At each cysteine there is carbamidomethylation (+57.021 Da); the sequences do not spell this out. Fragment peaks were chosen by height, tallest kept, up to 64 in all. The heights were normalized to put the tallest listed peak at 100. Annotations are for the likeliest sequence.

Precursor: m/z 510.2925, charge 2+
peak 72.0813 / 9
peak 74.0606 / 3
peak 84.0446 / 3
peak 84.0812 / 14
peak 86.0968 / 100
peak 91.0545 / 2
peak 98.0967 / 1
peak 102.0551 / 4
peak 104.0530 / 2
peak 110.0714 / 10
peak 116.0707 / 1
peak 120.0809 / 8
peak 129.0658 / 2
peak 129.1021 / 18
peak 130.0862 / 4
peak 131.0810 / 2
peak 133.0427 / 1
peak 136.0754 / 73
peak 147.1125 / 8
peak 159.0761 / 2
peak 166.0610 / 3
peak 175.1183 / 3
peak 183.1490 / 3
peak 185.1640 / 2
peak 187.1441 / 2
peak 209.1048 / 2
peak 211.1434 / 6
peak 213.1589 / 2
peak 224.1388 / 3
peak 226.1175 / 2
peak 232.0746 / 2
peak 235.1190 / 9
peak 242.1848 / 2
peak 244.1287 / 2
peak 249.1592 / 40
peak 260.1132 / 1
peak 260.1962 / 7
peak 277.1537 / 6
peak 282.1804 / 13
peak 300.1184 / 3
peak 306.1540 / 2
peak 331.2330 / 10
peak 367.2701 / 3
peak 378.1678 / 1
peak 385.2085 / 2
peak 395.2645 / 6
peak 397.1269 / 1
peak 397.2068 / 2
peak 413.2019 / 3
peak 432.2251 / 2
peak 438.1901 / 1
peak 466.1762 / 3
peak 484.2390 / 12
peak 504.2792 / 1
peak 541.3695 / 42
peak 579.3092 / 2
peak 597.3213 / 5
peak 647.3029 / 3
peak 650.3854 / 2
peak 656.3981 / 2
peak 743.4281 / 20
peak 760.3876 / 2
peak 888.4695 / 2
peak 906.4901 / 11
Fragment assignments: y1 (147.1125), y2 (260.1962), y3 (331.2330), y5 (541.3695), y6 (656.3981), y7 (743.4281), y8 (906.4901), b2 (277.1537), b7 (760.3876), y1-H2O (129.1021), y1-NH3 (130.0862), y2-H2O (242.1848), a2 (249.1592), int PL-CO (183.1490), int PL (211.1434), int PLA (282.1804), int SDP (300.1184), int PLAL (395.2645), int DPLA (397.2068), int SDPL (413.2019), imm K-NH3 (84.0812), imm L/I (86.0968), imm Y (136.0754)
Match: IYSDPLALK (confidence 99%)
Calculated monoisotopic mass: 1018.5699 Da; Error: +0.5 ppm; Bonds covered: 7 of 8; Measured neutral mass: 1018.570 Da; Order not fixed by the main ion series: P5-L6

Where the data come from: Species in the dataset: Aedes aegypti and Dengue virus. Proteolysis was carried out with trypsin.